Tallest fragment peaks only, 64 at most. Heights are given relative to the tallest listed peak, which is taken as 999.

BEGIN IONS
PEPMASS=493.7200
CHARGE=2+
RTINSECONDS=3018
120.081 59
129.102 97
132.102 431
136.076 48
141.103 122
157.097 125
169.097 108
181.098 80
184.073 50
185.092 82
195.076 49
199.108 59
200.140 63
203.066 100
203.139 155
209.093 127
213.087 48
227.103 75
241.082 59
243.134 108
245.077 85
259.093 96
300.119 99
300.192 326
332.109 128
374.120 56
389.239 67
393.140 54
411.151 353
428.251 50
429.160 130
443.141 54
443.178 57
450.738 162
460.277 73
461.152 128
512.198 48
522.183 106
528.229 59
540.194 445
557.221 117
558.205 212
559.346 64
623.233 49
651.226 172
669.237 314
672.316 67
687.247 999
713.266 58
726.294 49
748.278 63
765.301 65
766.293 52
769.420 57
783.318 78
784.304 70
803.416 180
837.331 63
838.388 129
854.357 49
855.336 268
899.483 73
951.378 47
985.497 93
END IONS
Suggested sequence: EPSDEEPAL - 99%
Formula: C41H63N9O19 | Theoretical neutral mass: 985.4240 Da | Precursor mass error: +1.4 ppm | Bonds covered: 6 of 8 | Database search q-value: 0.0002 | Organism: Homo sapiens | Measured neutral mass: 985.425 Da | Order not fixed by the main ion series: E1-P2, S3-D4
Annotation:
132.102  y1
141.103  internal PA-CO
169.097  internal PA
199.108  a2
203.066  internal SD
203.139  y2
209.093  b2-H2O
227.103  b2
241.082  internal EE-H2O
245.077  internal DE
259.093  internal EE
300.192  y3
332.109  internal SDE
374.120  internal DEE
411.151  b4-H2O
429.160  b4
461.152  internal SDEE
540.194  b5-H2O
558.205  b5
669.237  b6-H2O
687.247  b6
766.293  b7-H2O
784.304  b7
837.331  b8-H2O
855.336  b8
Probable second peptide in the scan: SPDEVAKEL/2 at m/z 494.25, with b2 185.092, b3 300.119, y3 389.239, y4 460.277, b5 528.229, y5 559.346, y7 803.416

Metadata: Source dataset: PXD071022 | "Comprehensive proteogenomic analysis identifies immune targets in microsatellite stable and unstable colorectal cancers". Biological source: Homo sapiens. Digestion: none; peptides measured without protease treatment. The instrument used was Orbitrap Ascend.